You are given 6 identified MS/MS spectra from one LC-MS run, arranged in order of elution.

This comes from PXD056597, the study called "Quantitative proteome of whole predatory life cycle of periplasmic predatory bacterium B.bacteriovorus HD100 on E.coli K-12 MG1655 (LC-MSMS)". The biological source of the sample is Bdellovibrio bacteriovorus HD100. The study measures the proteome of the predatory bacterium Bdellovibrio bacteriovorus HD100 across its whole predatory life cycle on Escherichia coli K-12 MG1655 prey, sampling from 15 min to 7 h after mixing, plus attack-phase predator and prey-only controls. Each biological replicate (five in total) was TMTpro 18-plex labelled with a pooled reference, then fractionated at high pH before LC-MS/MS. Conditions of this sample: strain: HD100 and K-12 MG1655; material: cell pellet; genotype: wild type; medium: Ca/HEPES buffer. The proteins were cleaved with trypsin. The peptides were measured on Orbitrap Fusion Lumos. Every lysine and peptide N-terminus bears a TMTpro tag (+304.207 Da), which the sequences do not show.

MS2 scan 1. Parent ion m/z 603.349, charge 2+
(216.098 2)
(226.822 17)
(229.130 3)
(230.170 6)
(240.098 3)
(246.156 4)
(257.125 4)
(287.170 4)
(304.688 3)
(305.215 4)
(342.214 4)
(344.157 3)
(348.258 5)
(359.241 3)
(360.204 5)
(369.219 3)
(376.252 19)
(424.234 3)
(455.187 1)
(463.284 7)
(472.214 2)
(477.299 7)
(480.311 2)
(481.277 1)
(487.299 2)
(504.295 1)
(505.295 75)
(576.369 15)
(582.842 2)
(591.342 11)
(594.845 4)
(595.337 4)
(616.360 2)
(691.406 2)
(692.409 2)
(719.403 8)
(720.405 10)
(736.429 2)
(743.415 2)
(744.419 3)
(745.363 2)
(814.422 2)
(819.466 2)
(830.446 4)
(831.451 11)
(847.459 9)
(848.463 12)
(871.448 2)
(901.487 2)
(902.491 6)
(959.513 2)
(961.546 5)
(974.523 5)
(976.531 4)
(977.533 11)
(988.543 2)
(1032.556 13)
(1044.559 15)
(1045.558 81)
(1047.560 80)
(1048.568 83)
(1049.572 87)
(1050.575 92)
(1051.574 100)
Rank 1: ASQQQLAR (high, 90%)
Fragment ions: b1 (376.25); b3 (591.34); b5 (847.46); b4 (719.40); b2 (463.28); a1 (348.26); y7 (830.45); y2 (246.16); whole tag (305.22); y3-NH3 (342.21); y2-NH3 (229.13); y3 (359.24); y6 (743.42); a5 (819.47); a4 (691.41); y4 (487.30)

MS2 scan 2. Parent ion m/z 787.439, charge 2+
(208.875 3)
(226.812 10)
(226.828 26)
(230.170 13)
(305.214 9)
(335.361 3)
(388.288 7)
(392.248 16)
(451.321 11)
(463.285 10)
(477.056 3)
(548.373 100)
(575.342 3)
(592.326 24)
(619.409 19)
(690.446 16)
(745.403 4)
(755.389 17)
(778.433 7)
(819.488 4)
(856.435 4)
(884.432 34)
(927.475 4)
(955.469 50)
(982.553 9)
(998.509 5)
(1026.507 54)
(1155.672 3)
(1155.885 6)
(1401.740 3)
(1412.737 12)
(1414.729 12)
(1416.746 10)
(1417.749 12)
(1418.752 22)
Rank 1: SAEYEAAPK (very high, 99%)
Fragment ions: y2 (548.37); b7 (1026.51); b6 (955.47); b5 (884.43); b3 (592.33); y3 (619.41); b4 (755.39); b1 (392.25); y4 (690.45); y1 (451.32); b2 (463.29); y6 (982.55); whole tag (305.21); prec-H2O 2+ (778.43); a7 (998.51); a6 (927.48); y5 (819.49); a5 (856.44)

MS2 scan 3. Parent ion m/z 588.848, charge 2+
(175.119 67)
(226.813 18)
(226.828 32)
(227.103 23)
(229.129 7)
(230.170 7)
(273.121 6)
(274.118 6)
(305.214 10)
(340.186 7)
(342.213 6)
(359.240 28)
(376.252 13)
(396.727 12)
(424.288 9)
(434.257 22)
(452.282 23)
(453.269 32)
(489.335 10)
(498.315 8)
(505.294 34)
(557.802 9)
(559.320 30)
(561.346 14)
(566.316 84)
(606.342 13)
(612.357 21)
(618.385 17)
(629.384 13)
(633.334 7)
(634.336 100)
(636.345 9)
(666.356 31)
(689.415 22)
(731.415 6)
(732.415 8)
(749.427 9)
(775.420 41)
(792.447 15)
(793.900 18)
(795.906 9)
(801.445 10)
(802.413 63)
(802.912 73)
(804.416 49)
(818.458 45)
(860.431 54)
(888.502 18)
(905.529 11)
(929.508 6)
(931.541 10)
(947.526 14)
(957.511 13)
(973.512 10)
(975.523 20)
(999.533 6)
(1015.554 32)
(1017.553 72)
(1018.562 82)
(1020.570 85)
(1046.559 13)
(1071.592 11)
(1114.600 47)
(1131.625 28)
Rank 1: AIEAELAR (very high, 99%)
Fragment ions: y1 (175.12); b5 (818.46); y5 (559.32); y3 (359.24); b4 (689.42); b1 (376.25); y7 (801.45); b2 (489.34); b6 (931.54); whole tag (305.21); y2-NH3 (229.13); y3-NH3 (342.21)
Probable second peptide in the scan: EAEPEIYNAIRR [z=3] - b2 (505.29); y5 (629.38); b3 (634.34); y6 (792.45); b5 (860.43); y7 (905.53); b6 (973.51); y9 (1131.63)

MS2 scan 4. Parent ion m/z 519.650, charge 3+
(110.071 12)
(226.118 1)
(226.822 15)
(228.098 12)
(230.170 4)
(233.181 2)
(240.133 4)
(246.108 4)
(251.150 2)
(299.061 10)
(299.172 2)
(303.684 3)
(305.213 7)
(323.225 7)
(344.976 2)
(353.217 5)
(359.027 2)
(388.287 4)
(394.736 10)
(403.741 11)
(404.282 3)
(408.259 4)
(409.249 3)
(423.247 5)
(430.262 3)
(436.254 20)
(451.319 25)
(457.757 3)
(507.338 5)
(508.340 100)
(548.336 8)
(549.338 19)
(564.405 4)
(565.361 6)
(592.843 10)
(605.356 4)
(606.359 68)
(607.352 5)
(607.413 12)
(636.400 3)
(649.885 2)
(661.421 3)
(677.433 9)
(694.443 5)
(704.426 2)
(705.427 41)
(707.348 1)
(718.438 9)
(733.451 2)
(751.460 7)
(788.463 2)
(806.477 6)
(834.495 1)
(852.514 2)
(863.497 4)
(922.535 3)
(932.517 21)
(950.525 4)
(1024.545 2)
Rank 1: MIGVTGSVGK (very high, 99%)
Fragment ions: y2 (508.34); b3 (606.36); b4 (705.43); y1 (451.32); b7-H2O (932.52); b1 (436.25); b2 (549.34); y3 (607.41); int. TGS-H2O (228.10); a4 (677.43); whole tag (305.21); y5 (751.46); b5 (806.48); y4 (694.44); b6 (863.50); b7 (950.53); int. TGS (246.11); a1 (408.26); a7 (922.54); y6 (852.51); b5-H2O (788.46); y5-H2O (733.45); y6-H2O (834.50)

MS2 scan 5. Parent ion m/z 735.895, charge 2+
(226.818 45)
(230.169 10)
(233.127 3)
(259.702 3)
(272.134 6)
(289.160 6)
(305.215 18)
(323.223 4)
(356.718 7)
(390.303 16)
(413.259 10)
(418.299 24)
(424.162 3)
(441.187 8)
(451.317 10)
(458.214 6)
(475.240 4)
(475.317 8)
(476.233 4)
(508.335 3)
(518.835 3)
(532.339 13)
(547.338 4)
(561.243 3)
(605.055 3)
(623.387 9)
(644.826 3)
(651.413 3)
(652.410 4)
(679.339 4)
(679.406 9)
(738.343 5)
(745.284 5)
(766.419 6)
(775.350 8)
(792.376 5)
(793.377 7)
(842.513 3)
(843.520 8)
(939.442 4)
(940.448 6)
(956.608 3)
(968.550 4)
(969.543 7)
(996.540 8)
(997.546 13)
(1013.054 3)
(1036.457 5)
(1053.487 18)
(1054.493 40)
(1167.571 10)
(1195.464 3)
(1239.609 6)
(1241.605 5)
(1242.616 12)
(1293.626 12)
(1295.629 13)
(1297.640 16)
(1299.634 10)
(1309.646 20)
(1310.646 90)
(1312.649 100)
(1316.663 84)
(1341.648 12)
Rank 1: IGGFGPYWNR (very high, 99%)
Fragment ions: b1 (418.30); whole tag (305.22); y9 (1053.49); a1 (390.30); b3 (532.34); b4 (679.41); b7 (996.54); b2 (475.32); y6-NH3 (775.35); y2-NH3 (272.13); y3-NH3 (458.21); y2 (289.16); y6 (792.38); y9-NH3 (1036.46); y3 (475.24); y7 (939.44); a7 (968.55); a4 (651.41)

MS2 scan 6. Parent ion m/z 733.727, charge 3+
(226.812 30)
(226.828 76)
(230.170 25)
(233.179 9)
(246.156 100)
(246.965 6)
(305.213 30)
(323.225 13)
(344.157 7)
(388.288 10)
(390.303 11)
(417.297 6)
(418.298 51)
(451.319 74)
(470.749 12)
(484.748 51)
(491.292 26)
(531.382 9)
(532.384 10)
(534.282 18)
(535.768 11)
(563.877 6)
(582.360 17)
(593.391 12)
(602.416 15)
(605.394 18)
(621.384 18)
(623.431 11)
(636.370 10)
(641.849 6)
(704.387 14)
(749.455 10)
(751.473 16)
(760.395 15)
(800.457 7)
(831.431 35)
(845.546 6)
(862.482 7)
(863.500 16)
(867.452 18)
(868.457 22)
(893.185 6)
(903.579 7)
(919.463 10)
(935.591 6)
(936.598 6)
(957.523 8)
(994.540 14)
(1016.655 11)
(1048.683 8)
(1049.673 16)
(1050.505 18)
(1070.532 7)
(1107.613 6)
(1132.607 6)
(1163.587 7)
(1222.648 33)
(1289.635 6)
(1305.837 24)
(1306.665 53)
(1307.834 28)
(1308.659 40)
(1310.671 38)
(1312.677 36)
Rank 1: WPGDAHVFANAFMK (very high, 99%)
Fragment ions: y1 (451.32); b6 2+ (484.75); b5 (831.43); whole tag (305.21); b1 (491.29); b7 2+ (534.28); y2 (582.36); b4 (760.40); y4 (800.46); y7 (1132.61)